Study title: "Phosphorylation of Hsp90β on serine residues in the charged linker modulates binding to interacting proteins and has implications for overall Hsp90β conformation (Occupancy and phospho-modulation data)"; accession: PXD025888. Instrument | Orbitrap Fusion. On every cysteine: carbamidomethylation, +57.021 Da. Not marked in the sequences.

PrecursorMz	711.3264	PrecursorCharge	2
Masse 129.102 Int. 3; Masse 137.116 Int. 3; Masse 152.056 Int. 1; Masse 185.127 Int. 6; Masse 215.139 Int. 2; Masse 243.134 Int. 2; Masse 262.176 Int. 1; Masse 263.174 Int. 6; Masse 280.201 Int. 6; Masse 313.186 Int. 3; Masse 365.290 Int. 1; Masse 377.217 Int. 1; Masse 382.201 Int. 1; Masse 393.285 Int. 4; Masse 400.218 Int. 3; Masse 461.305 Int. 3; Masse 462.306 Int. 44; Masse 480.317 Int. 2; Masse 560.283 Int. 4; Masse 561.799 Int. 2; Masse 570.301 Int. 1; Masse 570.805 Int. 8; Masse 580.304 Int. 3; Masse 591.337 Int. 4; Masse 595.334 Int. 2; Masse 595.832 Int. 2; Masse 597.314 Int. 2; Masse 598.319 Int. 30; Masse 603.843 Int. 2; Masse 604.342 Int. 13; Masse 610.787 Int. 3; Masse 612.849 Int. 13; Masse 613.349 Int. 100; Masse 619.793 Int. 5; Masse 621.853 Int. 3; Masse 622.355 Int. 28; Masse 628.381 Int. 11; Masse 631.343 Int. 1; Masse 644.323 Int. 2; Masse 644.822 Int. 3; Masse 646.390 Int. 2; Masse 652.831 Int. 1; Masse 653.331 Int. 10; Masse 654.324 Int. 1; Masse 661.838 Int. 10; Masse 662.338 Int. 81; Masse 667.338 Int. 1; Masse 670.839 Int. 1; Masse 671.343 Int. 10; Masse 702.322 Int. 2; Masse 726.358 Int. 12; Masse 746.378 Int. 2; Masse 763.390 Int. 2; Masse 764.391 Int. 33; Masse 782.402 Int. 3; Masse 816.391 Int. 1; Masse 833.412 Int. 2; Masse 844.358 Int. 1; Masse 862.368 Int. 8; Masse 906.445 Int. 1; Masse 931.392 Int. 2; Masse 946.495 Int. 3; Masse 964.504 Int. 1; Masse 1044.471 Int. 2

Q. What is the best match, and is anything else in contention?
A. LR(+10)LS(ph)PS(ph)PTSQR(+10) (95%)

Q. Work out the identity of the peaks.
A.
185.127,y1
263.174,b2-NH3
280.201,b2
313.186,y2
365.290,a3
382.201,y3-H2O
393.285,b3
400.218,y3
462.306,b4-H3PO4
560.283,b4
580.304,y5-H2O
598.319,y5
662.338,precursor-H3PO4^2
667.338,y6-H3PO4
702.322,precursor-H2O^2
726.358,b6-H3PO4
764.391,y7-H3PO4
844.358,y7-H2O
862.368,y7
931.392,y8-H3PO4
1044.471,y9-H3PO4

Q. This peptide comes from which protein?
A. Prelamin-A/C (LMNA, P02545), residues 387 to 397.

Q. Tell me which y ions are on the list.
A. y1, y2, y3, y5 and y7.